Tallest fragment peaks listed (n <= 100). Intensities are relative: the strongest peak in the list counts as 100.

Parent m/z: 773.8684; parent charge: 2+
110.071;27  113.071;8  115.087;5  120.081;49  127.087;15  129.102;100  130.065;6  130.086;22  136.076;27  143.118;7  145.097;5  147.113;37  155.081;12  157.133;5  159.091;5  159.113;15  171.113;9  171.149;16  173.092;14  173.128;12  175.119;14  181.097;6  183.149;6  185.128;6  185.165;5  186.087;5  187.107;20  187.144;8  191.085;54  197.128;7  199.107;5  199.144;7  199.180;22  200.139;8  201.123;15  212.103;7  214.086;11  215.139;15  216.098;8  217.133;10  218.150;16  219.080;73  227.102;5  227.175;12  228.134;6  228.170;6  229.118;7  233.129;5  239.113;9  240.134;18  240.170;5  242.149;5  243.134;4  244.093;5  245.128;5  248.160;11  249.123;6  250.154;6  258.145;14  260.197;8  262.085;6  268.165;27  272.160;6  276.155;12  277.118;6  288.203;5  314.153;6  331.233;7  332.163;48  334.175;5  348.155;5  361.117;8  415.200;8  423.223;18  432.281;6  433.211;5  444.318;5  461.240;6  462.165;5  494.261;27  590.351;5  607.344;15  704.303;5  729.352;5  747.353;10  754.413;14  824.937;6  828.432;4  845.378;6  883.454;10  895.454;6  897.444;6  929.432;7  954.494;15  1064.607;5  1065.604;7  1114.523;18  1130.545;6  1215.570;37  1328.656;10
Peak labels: y1 +K (147.113), y2 +E (276.155), y3 +F (423.223), y4 +A (494.261), y5 +L (607.344), y6 +F (754.413), y7 +E (883.454), y8 +A (954.494), y9 +C(+57.02) (1114.523), y10 +T (1215.570), y11 +L (1328.656), b2 +M(+15.99)A (219.080), b3 +L (332.163), b4 +T (433.211), y1-H2O (129.102), y1-NH3 (130.086), y2-H2O (258.145), b2-CH4SO (155.081), b3-CH4SO (268.165), b3-H2O (314.153), b4-H2O (415.200), a2 (191.085), internal-AEF (348.155), internal-C(+57.02)AE (361.117), internal-AEFL (461.240), internal-TC(+57.02)AE (462.165), imm F (120.081)
Peptide call: M(+15.99)ALTC(+57.02)AEFLAFEK
Confidence: very high, 99%
Other possibilities: none close
Modified residues: oxidation on M1 and carbamidomethylation on C5 | Precursor error: +1.0 ppm | Share of listed intensity explained: 51% | Species: Tepidanaerobacter acetatoxydans | Observed mass: 1545.722 Da | Order taken from the database: M1-A2

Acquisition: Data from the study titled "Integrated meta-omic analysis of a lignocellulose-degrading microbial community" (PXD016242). Sample details: organism: SEM1b microbial consortium (Ruminiclostridium thermocellum, Coprothermobacter proteolyticus, Methanothermobacter thermautotrophicus and others); material: cells from culture; medium: spruce cellulose medium; time: 18 h. Digestion: trypsin. For these measurements the instrument was Q Exactive and fragmentation was done by HCD.